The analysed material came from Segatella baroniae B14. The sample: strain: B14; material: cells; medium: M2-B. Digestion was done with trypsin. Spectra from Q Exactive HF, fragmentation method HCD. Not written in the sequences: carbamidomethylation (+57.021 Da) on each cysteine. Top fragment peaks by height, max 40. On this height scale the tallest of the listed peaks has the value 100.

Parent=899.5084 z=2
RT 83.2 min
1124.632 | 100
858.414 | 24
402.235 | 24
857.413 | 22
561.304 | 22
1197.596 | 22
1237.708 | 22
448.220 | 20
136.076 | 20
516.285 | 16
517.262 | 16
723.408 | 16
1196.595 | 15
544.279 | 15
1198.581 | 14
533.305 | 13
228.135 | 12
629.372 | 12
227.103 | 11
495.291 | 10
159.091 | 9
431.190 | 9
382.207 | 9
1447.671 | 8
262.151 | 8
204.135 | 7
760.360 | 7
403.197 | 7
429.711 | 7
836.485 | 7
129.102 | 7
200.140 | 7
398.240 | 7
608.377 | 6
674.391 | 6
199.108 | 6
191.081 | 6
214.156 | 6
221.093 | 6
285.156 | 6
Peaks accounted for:
y1-H2O 129.102
imm Y 136.076
int(PT) 199.108
int(LN-CO) 200.140
y2 204.135
b2 221.093
int(LN) 228.135
int(GLN) 285.156
int(PANV) 382.207
int(GLNI) 398.240
y4 402.235
b4-NH3 431.190
b4 448.220
int(PANVL) 495.291
y5 517.262
a5 533.305
b5-NH3 544.279
b5 561.304
int(PANVLI) 608.377
b6 674.391
y11 1124.632
y12 1237.708
Rank 1: YGLNIIPANVLIDPTGK
P(correct): 0.90
Runners-up: -
Neutral mass: 1797.002 Da
Order not shown by the fragments: Y1-G2, L3-N4, P7-I12, P14-T15, G16-K17